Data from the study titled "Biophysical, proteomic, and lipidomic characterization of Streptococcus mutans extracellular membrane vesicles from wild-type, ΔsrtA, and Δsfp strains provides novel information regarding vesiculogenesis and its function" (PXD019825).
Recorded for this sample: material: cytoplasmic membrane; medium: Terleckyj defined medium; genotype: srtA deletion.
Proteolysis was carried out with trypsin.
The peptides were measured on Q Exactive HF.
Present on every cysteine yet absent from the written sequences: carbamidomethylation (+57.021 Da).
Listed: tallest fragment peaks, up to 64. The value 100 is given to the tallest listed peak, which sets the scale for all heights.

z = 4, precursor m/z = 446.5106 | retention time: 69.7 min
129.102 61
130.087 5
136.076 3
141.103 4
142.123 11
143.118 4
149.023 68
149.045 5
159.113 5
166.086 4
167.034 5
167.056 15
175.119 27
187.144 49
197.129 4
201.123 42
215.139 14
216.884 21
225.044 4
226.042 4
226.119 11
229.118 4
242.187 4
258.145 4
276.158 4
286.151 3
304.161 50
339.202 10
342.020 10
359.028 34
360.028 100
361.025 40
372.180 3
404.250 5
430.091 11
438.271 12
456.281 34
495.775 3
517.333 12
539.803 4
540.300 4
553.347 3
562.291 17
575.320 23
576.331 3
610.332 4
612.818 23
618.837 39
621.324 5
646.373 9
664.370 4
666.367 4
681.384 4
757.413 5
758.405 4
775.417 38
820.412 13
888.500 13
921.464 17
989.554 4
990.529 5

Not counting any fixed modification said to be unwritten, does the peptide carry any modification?
No reportable modification.

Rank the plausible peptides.
1. DLKVPQLTIEELKEK, confident

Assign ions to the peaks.
129.10 → y1-H2O
201.12 → a2
775.42 → y6
456.28 → b4
888.50 → y7
517.33 → y4
438.27 → b4-H2O
339.20 → b3-H2O
646.37 → y5
130.09 → y1-NH3
404.25 → y3
757.41 → y6-H2O
258.15 → y2-H2O
681.38 → b6
664.37 → y11++
276.16 → y2
229.12 → b2
989.55 → y8

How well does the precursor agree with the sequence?
Using the theoretical m/z of 446.5107, one obtains an error of -0.3 ppm.

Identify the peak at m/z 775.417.
m/z 775.417 is due to y6, that is, the last 6 residues (EELKEK), charge 1+.

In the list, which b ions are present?
b2, b4 and b6.

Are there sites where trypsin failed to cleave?
2 altogether: after K3 and K13.